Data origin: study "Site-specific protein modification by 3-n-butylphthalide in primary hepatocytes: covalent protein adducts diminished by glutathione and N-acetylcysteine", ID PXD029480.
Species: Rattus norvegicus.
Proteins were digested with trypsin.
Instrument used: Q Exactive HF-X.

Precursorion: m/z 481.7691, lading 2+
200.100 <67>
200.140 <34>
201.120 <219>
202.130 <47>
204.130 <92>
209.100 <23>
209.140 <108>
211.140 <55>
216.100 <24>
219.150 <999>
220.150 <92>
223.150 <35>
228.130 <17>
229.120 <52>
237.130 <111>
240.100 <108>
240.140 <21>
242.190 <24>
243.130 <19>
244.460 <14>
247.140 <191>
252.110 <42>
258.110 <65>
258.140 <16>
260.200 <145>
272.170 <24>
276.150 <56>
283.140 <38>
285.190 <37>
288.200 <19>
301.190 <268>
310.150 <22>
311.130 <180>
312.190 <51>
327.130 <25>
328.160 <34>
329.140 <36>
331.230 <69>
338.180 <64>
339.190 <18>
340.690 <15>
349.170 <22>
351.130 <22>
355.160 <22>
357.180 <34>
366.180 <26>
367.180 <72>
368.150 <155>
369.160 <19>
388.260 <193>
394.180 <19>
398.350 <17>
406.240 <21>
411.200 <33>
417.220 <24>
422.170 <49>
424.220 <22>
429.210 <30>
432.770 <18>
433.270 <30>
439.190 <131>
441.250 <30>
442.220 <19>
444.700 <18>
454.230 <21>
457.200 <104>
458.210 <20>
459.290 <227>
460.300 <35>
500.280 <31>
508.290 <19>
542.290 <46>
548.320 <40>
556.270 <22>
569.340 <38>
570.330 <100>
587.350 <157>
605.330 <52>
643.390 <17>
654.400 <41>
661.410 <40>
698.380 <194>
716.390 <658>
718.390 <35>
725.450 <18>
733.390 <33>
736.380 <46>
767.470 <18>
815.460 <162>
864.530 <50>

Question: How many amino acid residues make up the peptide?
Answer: Its length is 9 residues.

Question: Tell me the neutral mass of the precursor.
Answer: 961.524 Da, found by subtracting 1.00728 from the m/z and multiplying the difference by 2.

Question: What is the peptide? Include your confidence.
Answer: FVEQAGALK
Match probability: 99%

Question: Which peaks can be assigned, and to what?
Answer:
260.200: y2
331.230: y3
388.260: y4
459.290: y5
587.350: y6
716.390: y7
815.460: y8
247.140: b2
570.330: y6-NH3
698.380: y7-H2O
219.150: a2
200.100: internal QA
258.110: internal EQ
328.160: internal QAGA